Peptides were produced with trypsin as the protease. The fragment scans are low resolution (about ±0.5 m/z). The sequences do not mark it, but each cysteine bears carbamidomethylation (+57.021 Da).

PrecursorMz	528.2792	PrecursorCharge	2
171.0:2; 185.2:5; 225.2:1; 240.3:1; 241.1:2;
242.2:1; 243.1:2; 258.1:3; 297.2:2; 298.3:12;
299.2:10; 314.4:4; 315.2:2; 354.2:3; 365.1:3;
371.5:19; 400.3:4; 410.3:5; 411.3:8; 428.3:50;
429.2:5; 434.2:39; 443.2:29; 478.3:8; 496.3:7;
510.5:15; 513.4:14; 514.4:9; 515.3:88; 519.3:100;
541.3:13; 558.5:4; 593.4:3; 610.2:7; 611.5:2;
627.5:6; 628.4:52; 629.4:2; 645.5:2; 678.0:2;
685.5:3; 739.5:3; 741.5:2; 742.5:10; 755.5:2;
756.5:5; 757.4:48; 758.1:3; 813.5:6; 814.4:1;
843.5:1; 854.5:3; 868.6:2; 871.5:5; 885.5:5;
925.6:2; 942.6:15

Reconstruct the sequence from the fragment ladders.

The precursor ion at m/z 528.2792 carries charge 2+, so its neutral mass is 1054.544 Da.

Reading the y ions from the C-terminus, with water plus a proton (19.018) as the start:
y(n) 185.2: +166.2 = a gap that this step does not resolve
y(n) 515.3: +330.1 = a gap that this step does not resolve
y(n) 628.4: +113.1 = L/I
y(n) 757.4: +129.0 = E
y(n) 885.5: +128.1 = K/Q
y(n) 942.6: +57.1 = G
Step from the last y ion to MH+: 113.0 = L/I

b ions in order from the N-terminus, measured from a proton (1.007):
b(n) 299.2: +298.2 = a gap that this step does not resolve
b(n) 541.3: +242.1 = a gap that fits E + L/I, or K/Q + N (order open)
b(n) 685.5: +144.2 = a gap that fits G + S (order open)
b(n) 871.5: +186.0 = W
The last b ion falls 166.0 short of MH+ minus water, which corresponds to a gap that this step does not resolve

What the steps support is LG(K/Q)EL[144.2]W[166.2]; they leave the rest open. Mass does not tell L from I, so L stands for either.

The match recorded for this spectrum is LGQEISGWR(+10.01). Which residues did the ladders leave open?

144.2 Da is SG, whose residues add up to 144.053.
166.2 Da is R(+10.01), whose residues add up to 166.109.
Peptide mass: 1054.544 Da (calculated).

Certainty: 99%
Annotation: 519.3 precursor-H2O²⁺, 515.3 y4, 628.4 y5, 428.3 y3 or b4, 757.4 y6, 434.2 y7-H2O²⁺, 443.2 y7²⁺, 942.6 y8, 513.4 a5, 541.3 b5, 299.2 b3, 871.5 b8, 885.5 y7, 185.2 y1, 400.3 a4, 354.2 y2-NH3, 854.5 b8-NH3, 685.5 b7, 739.5 y6-H2O, 629.4 y5 13C